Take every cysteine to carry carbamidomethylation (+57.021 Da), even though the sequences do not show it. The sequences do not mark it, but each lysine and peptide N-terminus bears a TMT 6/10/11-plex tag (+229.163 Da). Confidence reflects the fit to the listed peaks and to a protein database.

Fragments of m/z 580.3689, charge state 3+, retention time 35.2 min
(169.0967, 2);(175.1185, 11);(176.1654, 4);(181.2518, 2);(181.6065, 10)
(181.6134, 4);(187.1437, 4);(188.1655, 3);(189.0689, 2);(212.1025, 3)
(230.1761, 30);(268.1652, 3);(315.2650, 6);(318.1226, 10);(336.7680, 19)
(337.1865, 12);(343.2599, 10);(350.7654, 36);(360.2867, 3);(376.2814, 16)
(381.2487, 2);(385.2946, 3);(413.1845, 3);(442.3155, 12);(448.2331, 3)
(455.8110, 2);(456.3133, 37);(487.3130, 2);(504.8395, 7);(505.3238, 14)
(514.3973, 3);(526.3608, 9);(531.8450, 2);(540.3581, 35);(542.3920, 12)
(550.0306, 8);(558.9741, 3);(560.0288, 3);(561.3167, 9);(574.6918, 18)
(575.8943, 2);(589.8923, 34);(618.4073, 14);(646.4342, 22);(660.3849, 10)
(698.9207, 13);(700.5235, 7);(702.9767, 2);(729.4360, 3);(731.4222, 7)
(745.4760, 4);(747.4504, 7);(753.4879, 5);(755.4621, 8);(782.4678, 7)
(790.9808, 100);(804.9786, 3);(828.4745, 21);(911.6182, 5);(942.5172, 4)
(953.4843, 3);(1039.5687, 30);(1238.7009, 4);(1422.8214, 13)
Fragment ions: y1 (175.1185), y3 (448.2331), y4 (561.3167), y5 (660.3849), y6 (731.4222), y7 (828.4745), y8 (942.5172), y9 (1039.5687), y10²⁺ (698.9207), b1 (343.2599), b2 (700.5235), b2²⁺ (350.7654), b4 (911.6182), b4²⁺ (456.3133), b5²⁺ (504.8395), b6²⁺ (540.3581), b7²⁺ (589.8923), b8²⁺ (646.4342), b9²⁺ (702.9767), y2-NH3 (318.1226), b6-NH3²⁺ (531.8450), a1 (315.2650), parent-NH3³⁺ (574.6918), internal-PA (169.0967), internal-PN (212.1025)
Likeliest peptide: LKPNPAVLICR
How sure: confident
PTMs: only the fixed ones; Formula: C73[13C]8H141N19[15N]2O18S; Monoisotopic mass: 1738.0693 Da; Mass error: +8.9 ppm; Bonds covered: 10 of 10; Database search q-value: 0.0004; Protein: Malate synthase A (aceB, P08997); Protein's organism: Escherichia coli; Peptide ends: one end was not made by the enzyme; Order taken from the database: none

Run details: Species: Escherichia coli. Recorded for this sample: strain: DH5-alpha; material: cell lysate digest; medium: LB broth. The protease here was trypsin. Recorded with HCD fragmentation (instrument: Orbitrap Fusion).